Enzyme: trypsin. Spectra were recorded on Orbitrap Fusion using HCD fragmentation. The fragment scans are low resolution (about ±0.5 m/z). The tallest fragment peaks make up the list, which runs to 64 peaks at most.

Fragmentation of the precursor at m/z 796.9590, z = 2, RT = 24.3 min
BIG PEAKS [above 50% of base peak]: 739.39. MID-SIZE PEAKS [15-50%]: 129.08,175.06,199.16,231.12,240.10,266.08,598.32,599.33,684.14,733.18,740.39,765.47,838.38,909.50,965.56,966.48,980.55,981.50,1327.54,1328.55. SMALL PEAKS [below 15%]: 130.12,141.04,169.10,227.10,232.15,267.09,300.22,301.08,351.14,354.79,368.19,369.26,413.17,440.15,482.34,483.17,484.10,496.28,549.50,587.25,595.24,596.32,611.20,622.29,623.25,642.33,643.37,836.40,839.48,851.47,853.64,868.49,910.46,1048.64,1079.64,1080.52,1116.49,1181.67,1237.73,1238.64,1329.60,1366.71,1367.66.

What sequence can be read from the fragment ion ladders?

For precursor m/z 796.9590 and charge 2+: neutral mass 1591.903 Da.

y ladder as read from the C-terminus, with water plus a proton (19.018) as the base:
y? 642.33: +623.31 = a gap that this step does not resolve
y? 739.39: +97.06 = P
y? 838.38: +98.99 = V
y? 909.50: +71.12 = A
y? 980.55: +71.05 = A
y? 1079.64: +99.09 = V
y? 1237.73: +158.09 = a gap that could be A + S, or G + T
y? 1366.71: +128.98 = E
Final y -> MH+: 226.20 = a gap that could be E + P, or L/I + L/I

b ions in order from the N-terminus, measured from a proton (1.007):
b2 227.10: +226.09 = a gap that could be E + P, or L/I + L/I
b? 413.17: +186.07 = a gap that could be W, or A + D, or E + G, or S + V
b? 1048.64: +635.47 = a gap that this step does not resolve
Spacing between the final b ion and MH+ minus water: 526.26 = a gap that this step does not resolve

Between the cleavages of b 413.17 and y 1237.73, by the precursor mass: 56.98 = G
Between the cleavages of b 413.17 and y 1079.64, by the precursor mass: 101.11 = T
Between the cleavages of b 1048.64 and y 642.33, by the precursor mass: 97.05 = P

These singly charged ions give only part of the sequence: [226.09]EGTVAAVPP[526.26].

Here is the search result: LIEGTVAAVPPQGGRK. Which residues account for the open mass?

226.09 Da is LI, whose residues add up to 226.168.
526.26 Da is QGGRK, whose residues add up to 526.298.
The whole peptide comes to 1591.905 Da, against 1591.903 measured.

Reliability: very strong
Fragment annotation: 642.33 is y6, 739.39 is y7, 838.38 is y8, 909.50 is y9, 980.55 is y10, 1079.64 is y11, 1237.73 is y13, 1366.71 is y14, 684.14 is y14²⁺, 227.10 is b2, 413.17 is b4, 1048.64 is b11, 129.08 is y1-H2O, 496.28 is b5-H2O, 595.24 is b6-H2O, 836.40 is b9-H2O, 199.16 is a2, 740.39 is y7+i, 839.48 is y8+i, 910.46 is y9+i, 981.50 is y10+i, 1080.52 is y11+i, 1238.64 is y13+i, 1367.66 is y14+i